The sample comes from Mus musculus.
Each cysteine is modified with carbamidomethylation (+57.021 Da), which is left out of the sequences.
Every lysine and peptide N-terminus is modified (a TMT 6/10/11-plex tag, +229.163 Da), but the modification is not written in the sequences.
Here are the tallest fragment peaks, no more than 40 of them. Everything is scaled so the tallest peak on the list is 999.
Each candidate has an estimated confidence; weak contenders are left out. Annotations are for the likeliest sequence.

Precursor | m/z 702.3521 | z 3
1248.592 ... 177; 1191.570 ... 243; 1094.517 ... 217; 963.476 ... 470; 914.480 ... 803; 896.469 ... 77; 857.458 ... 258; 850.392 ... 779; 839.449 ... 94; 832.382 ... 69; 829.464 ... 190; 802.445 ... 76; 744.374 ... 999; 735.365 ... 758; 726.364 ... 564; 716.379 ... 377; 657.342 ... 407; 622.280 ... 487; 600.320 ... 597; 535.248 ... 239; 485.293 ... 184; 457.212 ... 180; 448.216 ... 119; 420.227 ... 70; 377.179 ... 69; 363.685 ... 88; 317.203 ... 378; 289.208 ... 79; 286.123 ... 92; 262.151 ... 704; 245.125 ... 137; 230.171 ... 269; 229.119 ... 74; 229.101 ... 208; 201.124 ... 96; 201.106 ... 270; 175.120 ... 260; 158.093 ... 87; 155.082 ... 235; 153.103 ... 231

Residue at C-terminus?
Arginine, R.

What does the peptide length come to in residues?
19 residues long.

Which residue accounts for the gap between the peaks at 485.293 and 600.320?
Observed 115.027, residue mass 115.027, matched to asparagine (N) with deamidation.

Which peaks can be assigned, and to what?
  155.082 internal GP
  158.093 y1-NH3
  175.120 y1
  201.106 internal PM-CO
  201.124 internal SL
  229.101 internal PM
  229.119 internal LN[Deamidated]
  230.171 intact tag
  245.125 y2-NH3
  262.151 y2
  286.123 internal GPM
  289.208 a1
  317.203 b1
  448.216 y4
  457.212 internal PMLN[Deamidated]
  485.293 b3
  535.248 y5
  600.320 b4
  622.280 y6
  657.342 b5
  716.379 a6
  726.364 b6-H2O
  735.365 y7
  744.374 b6
  829.464 a7
  832.382 y8-H2O
  839.449 b7-H2O
  850.392 y8
  857.458 b7
  896.469 b8-H2O
  914.480 b8
  963.476 y9
  1094.517 y10
  1191.570 y11
  1248.592 y12

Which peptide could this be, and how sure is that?
SPAN[Deamidated]GSLGPMLN[Deamidated]LSSGESR
Probability: 0.99